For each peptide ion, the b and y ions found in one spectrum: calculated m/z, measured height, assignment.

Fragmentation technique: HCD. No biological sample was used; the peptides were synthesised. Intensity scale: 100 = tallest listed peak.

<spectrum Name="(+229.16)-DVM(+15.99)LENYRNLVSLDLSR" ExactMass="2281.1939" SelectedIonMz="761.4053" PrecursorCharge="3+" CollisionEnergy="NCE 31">
<masses>175.1190 262.1510 345.1971 375.2350 444.2656 490.2620 586.8409 591.3010 603.3461 633.8211 668.3726 690.3781 690.8426 704.3850 725.3940 747.3846 789.4465 789.9153 796.9188 833.4276 840.4349 846.4574 896.9769 902.5306 919.9751 947.4705 954.4904 969.5093 1011.0324 1016.5735 1054.5483 1110.5339</masses>
<heights>27 3 18 100 8 3 2 7 4 7 3 20 4 7 38 13 16 3 11 14 5 7 4 8 3 7 78 9 8 17 13 2</heights>
<annotation>"y1+" "y2+" "b1+" "y3+" "b2+" "y4+" "y10++" "b3+" "y5+" "b8++" "y11++" "y6+" "b9++" "b4+" "y12++" "b10++" "y7+" "y13++" "b11++" "b5+" "b12++" "y14++" "b13++" "y8+" "y15++" "b6+" "b14++" "y16++" "b15++" "y9+" "b16++" "b7+"</annotation>
</spectrum>

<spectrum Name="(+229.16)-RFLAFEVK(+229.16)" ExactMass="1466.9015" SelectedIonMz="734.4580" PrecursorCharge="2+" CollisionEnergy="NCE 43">
<masses>376.2757 386.2713 475.3441 533.3397 604.3867 646.4238 717.4609 751.4551 822.4922 864.5293 993.5719</masses>
<heights>92 100 48 24 34 24 22 16 23 12 33</heights>
<annotation>"y1+" "b1+" "y2+" "b2+" "y3+" "b3+" "b4+" "y4+" "y5+" "b5+" "b6+"</annotation>
</spectrum>

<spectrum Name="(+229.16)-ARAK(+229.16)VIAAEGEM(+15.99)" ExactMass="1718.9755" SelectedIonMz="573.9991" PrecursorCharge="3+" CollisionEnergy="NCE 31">
<masses>166.0532 229.1579 295.0958 352.1173 443.3054 481.1599 492.8396 549.3816 584.9001 620.4187 684.9400 713.4507 777.9720</masses>
<heights>81 2 3 8 2 2 3 15 24 27 51 42 100</heights>
<annotation>"y1+" "b2++" "y2+" "y3+" "b4++" "y4+" "b5++" "b6++" "b7++" "b8++" "b9++" "b10++" "b11++"</annotation>
</spectrum>

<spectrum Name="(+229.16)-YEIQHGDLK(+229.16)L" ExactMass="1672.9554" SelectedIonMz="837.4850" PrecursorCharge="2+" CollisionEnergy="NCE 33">
<masses>393.2336 489.3598 522.2761 602.4438 635.3602 717.4708 763.4188 771.9377 774.4922 900.4777 911.5512 957.4991 1039.6097 1072.5261 1152.6938 1185.6101 1281.7365</masses>
<heights>40 27 92 100 49 17 73 75 74 36 64 13 28 57 17 12 13</heights>
<annotation>"b1+" "y2+" "b2+" "y3+" "b3+" "y4+" "b4+" "b9++" "y5+" "b5+" "y6+" "b6+" "y7+" "b7+" "y8+" "b8+" "y9+"</annotation>
</spectrum>

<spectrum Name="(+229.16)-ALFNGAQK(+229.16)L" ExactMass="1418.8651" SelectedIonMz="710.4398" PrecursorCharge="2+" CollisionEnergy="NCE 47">
<masses>301.2073 414.2914 489.3598 561.3598 617.4184 675.4027 688.4555 732.4242 745.4769 803.4613 859.5199 931.5199 1006.5883 1119.6724</masses>
<heights>100 51 13 17 6 16 4 14 6 8 3 3 3 1</heights>
<annotation>"b1+" "b2+" "y2+" "b3+" "y3+" "b4+" "y4+" "b5+" "y5+" "b6+" "y6+" "b7+" "y7+" "y8+"</annotation>
</spectrum>

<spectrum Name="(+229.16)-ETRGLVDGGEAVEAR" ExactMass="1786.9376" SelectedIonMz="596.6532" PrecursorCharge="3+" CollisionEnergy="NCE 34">
<masses>175.1190 246.1561 308.6844 337.1952 359.2128 375.1987 393.7372 443.2714 460.2605 474.2671 500.7849 529.2956 545.3042 557.8063 622.3276 657.8462 674.3468 707.3804 715.3734 731.3682 771.9017 788.3897 807.4202 903.4166 1002.4850 1172.5906</masses>
<heights>17 70 9 2 6 3 2 5 1 4 100 4 10 3 21 30 2 21 9 3 53 34 6 10 2 1</heights>
<annotation>"y1+" "y2+" "b3++" "b4++" "b1+" "y3+" "b5++" "b6++" "b2+" "y4+" "b7++" "b8++" "y5+" "b9++" "b10++" "b11++" "y6+" "b12++" "y14++" "y7+" "b13++" "y8+" "b14++" "y9+" "y10+" "y12+"</annotation>
</spectrum>

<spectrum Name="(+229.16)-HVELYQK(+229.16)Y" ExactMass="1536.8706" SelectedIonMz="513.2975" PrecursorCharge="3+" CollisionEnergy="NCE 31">
<masses>182.0812 184.1182 233.6524 298.1737 334.2025 354.7157 367.2291 415.7341 436.2474 466.2975 500.2767 539.3391 595.3401 667.3976 678.9056 708.4242 830.4610 871.4875 943.5450 1072.5876</masses>
<heights>6 2 5 49 2 38 33 2 3 19 2 75 100 59 4 78 33 16 8 1</heights>
<annotation>"y1+" "b1++" "b2++" "b3++" "y3++" "b4++" "b1+" "y4++" "b5++" "b2+" "b6++" "y2+" "b3+" "y3+" "b7++" "b4+" "y4+" "b5+" "y5+" "y6+"</annotation>
</spectrum>

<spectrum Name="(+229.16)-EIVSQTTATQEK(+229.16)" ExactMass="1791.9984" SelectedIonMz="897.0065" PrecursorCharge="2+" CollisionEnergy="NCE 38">
<masses>359.2128 376.2757 472.2969 505.3183 571.3653 633.3769 658.3973 734.4246 786.4559 805.4617 887.5035 906.5094 988.5513 1007.5571 1059.5884 1135.6156 1160.6360 1222.6477 1288.6946 1321.7161 1417.7372 1434.8002</masses>
<heights>100 42 76 22 51 18 20 24 15 19 11 17 9 17 8 6 6 20 2 12 3 6</heights>
<annotation>"b1+" "y1+" "b2+" "y2+" "b3+" "y3+" "b4+" "y4+" "b5+" "y5+" "b6+" "y6+" "b7+" "y7+" "b8+" "y8+" "b9+" "y9+" "b10+" "y10+" "b11+" "y11+"</annotation>
</spectrum>

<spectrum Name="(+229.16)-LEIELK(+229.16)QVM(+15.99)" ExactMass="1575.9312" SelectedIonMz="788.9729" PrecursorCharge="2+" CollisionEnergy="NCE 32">
<masses>343.2543 472.2969 585.3809 592.8864 656.9156 706.4499 714.4235 750.4381 827.5076 863.5222 992.5648 1105.6488 1184.7655 1234.6914</masses>
<heights>19 26 13 29 74 100 32 6 13 6 6 6 3 10</heights>
<annotation>"b1+" "b2+" "b3+" "b6++" "b7++" "b8++" "b4+" "y4+" "b5+" "y5+" "y6+" "y7+" "b6+" "y8+"</annotation>
</spectrum>

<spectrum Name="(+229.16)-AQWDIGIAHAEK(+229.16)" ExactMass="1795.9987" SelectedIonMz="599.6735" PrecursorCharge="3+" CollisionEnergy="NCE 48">
<masses>301.2073 357.2108 376.2757 429.2659 505.3183 576.3555 615.3452 713.4144 730.3721 784.4515 843.4562 900.4777 954.5570 1013.5618</masses>
<heights>33 6 34 52 34 54 10 8 100 4 12 30 1 3</heights>
<annotation>"b1+" "y4++" "y1+" "b2+" "y2+" "y3+" "b3+" "y4+" "b4+" "y5+" "b5+" "b6+" "y7+" "b7+"</annotation>
</spectrum>

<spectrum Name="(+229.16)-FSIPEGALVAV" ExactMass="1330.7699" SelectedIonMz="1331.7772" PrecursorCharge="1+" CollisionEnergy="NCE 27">
<masses>377.2386 464.2707 577.3547 674.4075 755.4298 803.4501 860.4716 868.5139 931.5087 955.5459 1044.5928 1143.6611 1214.6982</masses>
<heights>8 18 100 3 49 24 9 3 33 2 49 76 36</heights>
<annotation>"b1+" "b2+" "b3+" "b4+" "y8+" "b5+" "b6+" "y9+" "b7+" "y10+" "b8+" "b9+" "b10+"</annotation>
</spectrum>

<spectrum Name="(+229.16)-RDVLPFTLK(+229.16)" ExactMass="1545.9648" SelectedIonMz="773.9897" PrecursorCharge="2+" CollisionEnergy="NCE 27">
<masses>376.2757 386.2713 489.3598 501.2982 586.3555 590.4075 600.3667 713.4507 737.4759 834.5287 957.5719 1046.6812 1161.7081 1171.7036</masses>
<heights>100 78 24 66 15 23 13 62 9 72 11 41 42 30</heights>
<annotation>"y1+" "b1+" "y2+" "b2+" "b8++" "y3+" "b3+" "b4+" "y4+" "y5+" "b6+" "y7+" "y8+" "b8+"</annotation>
</spectrum>

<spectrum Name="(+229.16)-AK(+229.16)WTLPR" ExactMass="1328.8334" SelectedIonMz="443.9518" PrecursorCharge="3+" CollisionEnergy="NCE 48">
<masses>175.1190 193.1315 272.1717 301.2073 329.7362 385.2558 422.7759 473.2997 486.3035 672.3828</masses>
<heights>100 2 77 43 75 23 48 25 20 16</heights>
<annotation>"y1+" "y3++" "y2+" "b1+" "b2++" "y3+" "b3++" "b4++" "y4+" "y5+"</annotation>
</spectrum>